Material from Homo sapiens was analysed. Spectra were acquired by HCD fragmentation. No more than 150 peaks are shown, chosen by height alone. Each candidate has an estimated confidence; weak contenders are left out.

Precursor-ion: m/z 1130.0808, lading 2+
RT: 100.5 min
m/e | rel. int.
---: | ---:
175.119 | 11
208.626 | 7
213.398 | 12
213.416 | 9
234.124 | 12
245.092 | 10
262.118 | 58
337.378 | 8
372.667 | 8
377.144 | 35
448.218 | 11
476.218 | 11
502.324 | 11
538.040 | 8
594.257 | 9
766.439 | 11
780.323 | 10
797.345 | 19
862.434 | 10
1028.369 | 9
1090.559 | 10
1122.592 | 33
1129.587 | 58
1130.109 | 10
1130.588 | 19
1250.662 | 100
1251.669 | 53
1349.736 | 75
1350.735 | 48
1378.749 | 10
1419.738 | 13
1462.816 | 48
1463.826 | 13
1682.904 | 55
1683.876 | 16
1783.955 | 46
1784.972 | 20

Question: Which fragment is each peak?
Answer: y4 (502.324) | y6 +TY (766.439) | y9 +NIE (1122.592) | y11 +GA (1250.662) | y12 +V (1349.736) | y13 +I (1462.816) | y15 +GY (1682.904) | y16 +T (1783.955) | b2 +NF (262.118) | b3 +D (377.144) | b4 +V (476.218) | b7 +TGY (797.345) | b2-NH3 (245.092) | b7-NH3 (780.323) | a2 (234.124) | a4 (448.218) | y11 13C (1251.669) | y12 13C (1350.735) | y13 13C (1463.826) | y16 13C (1784.972)

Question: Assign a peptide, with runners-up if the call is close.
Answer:
* NFDVTGYIVGANIETYLLEK (prob. 99%)